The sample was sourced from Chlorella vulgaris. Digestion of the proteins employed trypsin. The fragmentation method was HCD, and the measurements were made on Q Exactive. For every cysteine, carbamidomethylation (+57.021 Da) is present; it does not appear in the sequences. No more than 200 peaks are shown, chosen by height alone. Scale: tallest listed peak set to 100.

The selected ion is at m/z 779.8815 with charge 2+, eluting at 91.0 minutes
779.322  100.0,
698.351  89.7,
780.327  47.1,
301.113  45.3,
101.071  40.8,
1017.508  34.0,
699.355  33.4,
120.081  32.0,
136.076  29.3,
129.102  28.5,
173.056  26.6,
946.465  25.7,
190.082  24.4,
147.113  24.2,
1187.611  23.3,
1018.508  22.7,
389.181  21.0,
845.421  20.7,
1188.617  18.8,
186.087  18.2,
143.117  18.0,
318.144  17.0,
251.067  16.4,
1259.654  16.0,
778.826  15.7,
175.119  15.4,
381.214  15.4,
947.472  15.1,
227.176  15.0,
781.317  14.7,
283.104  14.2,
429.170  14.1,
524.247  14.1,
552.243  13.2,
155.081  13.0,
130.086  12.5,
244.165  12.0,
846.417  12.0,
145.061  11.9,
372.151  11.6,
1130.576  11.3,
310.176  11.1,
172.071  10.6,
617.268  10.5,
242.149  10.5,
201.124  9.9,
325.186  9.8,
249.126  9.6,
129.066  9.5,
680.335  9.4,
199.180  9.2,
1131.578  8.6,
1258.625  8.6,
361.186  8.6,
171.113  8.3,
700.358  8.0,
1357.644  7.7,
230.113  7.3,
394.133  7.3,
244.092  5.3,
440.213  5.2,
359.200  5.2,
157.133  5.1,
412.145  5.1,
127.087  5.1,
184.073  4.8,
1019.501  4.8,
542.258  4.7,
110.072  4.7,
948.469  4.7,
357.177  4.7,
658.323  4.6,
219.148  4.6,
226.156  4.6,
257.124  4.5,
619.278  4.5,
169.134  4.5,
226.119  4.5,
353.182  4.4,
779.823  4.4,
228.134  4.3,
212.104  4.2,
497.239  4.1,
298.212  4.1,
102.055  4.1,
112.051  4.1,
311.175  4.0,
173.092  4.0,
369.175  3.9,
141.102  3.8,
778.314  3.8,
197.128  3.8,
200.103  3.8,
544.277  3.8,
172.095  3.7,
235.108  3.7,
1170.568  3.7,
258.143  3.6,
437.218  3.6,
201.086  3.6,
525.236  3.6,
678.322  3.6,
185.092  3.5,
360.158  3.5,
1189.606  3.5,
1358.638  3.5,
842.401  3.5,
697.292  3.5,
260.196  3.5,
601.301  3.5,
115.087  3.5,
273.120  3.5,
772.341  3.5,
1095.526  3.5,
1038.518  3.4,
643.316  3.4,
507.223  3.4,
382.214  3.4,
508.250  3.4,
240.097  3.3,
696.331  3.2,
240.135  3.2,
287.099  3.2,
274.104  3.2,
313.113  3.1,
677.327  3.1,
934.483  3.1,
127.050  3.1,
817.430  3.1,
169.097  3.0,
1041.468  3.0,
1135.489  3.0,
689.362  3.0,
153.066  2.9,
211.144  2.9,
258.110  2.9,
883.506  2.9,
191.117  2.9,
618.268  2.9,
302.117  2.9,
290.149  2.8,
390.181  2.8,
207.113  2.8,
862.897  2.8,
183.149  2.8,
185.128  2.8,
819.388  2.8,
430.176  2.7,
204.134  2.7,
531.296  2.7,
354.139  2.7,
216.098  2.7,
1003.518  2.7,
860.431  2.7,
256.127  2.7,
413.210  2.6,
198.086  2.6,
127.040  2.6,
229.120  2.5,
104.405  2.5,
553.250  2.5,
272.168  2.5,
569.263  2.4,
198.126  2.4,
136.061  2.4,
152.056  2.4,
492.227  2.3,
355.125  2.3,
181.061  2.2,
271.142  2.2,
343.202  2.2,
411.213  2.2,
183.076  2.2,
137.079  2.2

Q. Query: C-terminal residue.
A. The residue is lysine (K).

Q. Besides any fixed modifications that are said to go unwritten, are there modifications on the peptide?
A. Modifications to report: none.

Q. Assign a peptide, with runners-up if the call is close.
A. DGQAGLATFPGYAYK
Estimated confidence: 99%
Alternative assignments: nothing close

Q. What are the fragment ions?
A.
immonium Q 101.07
immonium F 120.08
int(PG-28) 127.09
int(AG) 129.07
y1-18 129.10
y1-17 130.09
immonium Y 136.08
immonium Y+i 137.08
int(GL-28) 143.12
a2 145.06
y1 147.11
int(PG) 155.08
int(LA-28) 157.13
int(GL) 171.11
b2 173.06
int(AT) 173.09
int(LA) 185.13
int(GQ) 186.09
int(QA) 200.10
int(YA-28) 207.11
int(YA) 235.11
int(AGL) 242.15
int(GQA) 257.12
a3 273.12
b3-18 283.10
b3 301.11
b3+i 302.12
y2 310.18
int(PGY) 318.14
b4-18 354.14
b4-17 355.13
b4 372.15
y3 381.21
y3+i 382.21
int(PGYA) 389.18
int(PGYA)+i 390.18
b5-17 412.15
b5 429.17
b5+i 430.18
b6-18 524.25
b6-17 525.24
b6 542.26
y4 544.28
int(PGYAY) 552.24
int(PGYAY)+i 553.25
y5 601.30
b8-18 696.33
y6 698.35
y6+i 699.36
y6+2i 700.36
y7 845.42
y8 946.47
y8+i 947.47
y8+2i 948.47
y9 1017.51
y9+i 1018.51
y10 1130.58
y10+i 1131.58
y11-17 1170.57
y11 1187.61
y11+i 1188.62

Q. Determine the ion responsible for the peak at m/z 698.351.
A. At m/z 698.351 the ion is y6, which denotes the last 6 residues (PGYAYK), charge 1+.